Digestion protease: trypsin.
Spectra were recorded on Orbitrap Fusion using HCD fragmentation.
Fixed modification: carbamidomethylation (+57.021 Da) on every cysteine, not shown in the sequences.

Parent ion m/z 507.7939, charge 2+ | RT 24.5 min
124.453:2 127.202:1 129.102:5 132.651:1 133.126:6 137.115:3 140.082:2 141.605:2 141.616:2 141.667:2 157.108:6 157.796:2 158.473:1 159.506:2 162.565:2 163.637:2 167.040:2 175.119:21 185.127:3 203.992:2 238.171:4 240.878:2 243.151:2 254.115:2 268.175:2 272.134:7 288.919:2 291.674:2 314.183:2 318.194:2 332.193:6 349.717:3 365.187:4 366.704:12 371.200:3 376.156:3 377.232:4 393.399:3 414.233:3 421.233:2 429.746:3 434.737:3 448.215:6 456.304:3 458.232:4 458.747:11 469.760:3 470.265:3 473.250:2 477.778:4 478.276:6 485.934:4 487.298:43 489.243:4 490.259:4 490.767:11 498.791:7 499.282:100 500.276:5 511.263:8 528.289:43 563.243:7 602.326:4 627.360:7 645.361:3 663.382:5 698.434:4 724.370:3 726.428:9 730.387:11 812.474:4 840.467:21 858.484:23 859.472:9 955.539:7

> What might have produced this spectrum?
RKQDVVNR, 0.99

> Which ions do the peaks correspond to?
157.108: y1-H2O | 175.119: y1 | 268.175: b2-NH3 | 272.134: y2-NH3 | 314.183: b5²⁺ | 371.200: y3-NH3 | 421.233: y7-NH3²⁺ | 429.746: y7²⁺ | 487.298: y4 | 498.791: prec-H2O²⁺ | 499.282: prec-NH3²⁺ | 511.263: b4-NH3 | 528.289: b4 | 602.326: y5 | 627.360: b5 | 698.434: a6 | 726.428: b6 | 730.387: y6 | 812.474: a7 | 840.467: b7 | 858.484: y7

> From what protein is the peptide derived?
MAP7 domain-containing protein 3 (MAP7D3, Q8IWC1), residues 35 to 42.

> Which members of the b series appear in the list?
b4, b5, b6 and b7.

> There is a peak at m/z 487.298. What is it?
That's y4 at m/z 487.298, in other words the last 4 residues (VVNR), charge 1+.